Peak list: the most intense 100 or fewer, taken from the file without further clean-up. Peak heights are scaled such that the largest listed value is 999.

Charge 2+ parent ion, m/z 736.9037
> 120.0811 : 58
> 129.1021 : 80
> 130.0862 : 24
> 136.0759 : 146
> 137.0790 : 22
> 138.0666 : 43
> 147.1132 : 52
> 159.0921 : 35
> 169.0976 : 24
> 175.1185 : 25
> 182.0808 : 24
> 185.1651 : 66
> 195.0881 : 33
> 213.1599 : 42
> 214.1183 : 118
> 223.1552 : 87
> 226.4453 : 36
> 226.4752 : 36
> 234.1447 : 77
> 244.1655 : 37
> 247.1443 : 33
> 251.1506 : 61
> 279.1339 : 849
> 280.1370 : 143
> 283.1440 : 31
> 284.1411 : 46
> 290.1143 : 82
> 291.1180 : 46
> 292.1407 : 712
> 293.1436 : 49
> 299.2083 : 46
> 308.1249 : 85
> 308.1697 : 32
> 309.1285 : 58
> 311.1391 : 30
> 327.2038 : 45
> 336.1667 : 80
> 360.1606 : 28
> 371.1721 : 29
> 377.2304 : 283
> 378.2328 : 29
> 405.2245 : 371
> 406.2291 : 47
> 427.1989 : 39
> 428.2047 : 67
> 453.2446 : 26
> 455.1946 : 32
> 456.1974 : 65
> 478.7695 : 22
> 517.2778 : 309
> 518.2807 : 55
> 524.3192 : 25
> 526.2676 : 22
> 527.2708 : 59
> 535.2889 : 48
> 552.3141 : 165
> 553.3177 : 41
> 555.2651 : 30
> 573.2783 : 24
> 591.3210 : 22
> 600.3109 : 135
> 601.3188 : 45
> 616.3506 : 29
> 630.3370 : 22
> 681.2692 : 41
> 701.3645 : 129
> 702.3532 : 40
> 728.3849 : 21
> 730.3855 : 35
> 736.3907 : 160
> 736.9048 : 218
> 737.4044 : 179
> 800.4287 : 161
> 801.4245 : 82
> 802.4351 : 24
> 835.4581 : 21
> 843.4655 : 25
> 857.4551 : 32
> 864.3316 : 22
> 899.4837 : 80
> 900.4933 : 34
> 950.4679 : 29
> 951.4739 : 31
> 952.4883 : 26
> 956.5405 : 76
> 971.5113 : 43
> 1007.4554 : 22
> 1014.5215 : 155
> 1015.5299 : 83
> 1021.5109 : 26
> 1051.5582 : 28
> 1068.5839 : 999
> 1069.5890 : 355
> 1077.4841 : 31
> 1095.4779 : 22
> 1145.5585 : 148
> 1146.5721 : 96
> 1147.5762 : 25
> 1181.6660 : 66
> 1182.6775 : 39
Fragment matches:
- y1 +K, 147.1132
- y2 +S, 234.1447
- y4 +PW, 517.2778
- y5 +V, 616.3506
- y6 +N, 730.3855
- y7 +I, 843.4655
- y10 +PGA, 1068.5839
- y11 +I, 1181.6660
- b3 +PGH, 292.1407
- b4 +I, 405.2245
- b7 +PGA, 630.3370
- b9 +IN, 857.4551
- b10 +V, 956.5405
- b10^2, 478.7695
- y1-H2O, 129.1021
- y1-NH3, 130.0862
- y10-NH3, 1051.5582
- a4, 377.2304
- precursor-NH3^2, 728.3849
- precursor^2, 736.9048
- GHI internal, 308.1697
- INV internal, 327.2038
- PWS internal, 371.1721
- PGAIN internal, 453.2446
- PGAINV internal, 552.3141
- W immonium, 159.0921
- b3 isotope, 293.1436
- a4 isotope, 378.2328
- b4 isotope, 406.2291
- y4 isotope, 518.2807
- PGAINV internal isotope, 553.3177
- precursor^2 isotope, 737.4044
- y10 isotope, 1069.5890
- y11 isotope, 1182.6775
Best candidate: PGHIPGAINVPWSK
Estimated confidence: very strong, 99%
Molecular formula: C69H105N19O17 | Error: -0.5 ppm | Explained intensity: 50% | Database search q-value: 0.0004 | Neutral mass: 1471.793 Da | Residues whose order the peaks leave open: P1-H3, P5-A7, P11-W12

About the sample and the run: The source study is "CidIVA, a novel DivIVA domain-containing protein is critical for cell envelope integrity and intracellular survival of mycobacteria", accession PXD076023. The sample was digested using trypsin. MS/MS on orbitrap, fragmentation by HCD.